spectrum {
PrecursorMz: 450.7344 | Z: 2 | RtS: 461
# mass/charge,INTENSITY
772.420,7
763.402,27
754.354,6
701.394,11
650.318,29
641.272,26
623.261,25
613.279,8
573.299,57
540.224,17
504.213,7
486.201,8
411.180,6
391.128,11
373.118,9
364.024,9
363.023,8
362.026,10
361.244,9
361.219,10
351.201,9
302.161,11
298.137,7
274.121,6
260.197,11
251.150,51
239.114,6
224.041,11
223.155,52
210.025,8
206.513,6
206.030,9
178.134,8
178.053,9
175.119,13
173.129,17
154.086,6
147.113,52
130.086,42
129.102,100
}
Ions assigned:
  147.113 y1
  260.197 y2
  361.244 y3
  650.318 y5
  763.402 y6
  251.150 b2
  411.180 b3
  540.224 b4
  641.272 b5
  754.354 b6
  129.102 y1-18
  130.086 y1-17
  623.261 b5-18
  223.155 a2
  613.279 a5
  274.121 int(LC[+57.0215])
  373.118 int(C[+57.0215]ET-18)
  391.128 int(C[+57.0215]ET)
  504.213 int(LC[+57.0215]ET)
Likeliest peptide: HLC[+57.0215]ETLK, probability 99%
Mods: carbamidomethylation on C3 | Calculated monoisotopic mass: 899.4535 Da | Mass error: +0.8 ppm | Explained intensity: 67% | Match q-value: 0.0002 | Taxon: Homo sapiens | Neutral mass: 899.454 Da | Residues whose order the peaks leave open: none

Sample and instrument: Sample source (organism): Homo sapiens. Conditions of this sample: material: oocyte (single cell); time: metaphase II; treatment: in vivo maturation. Protease used: trypsin. Mass spectrometer Q Exactive HF, fragmentation HCD.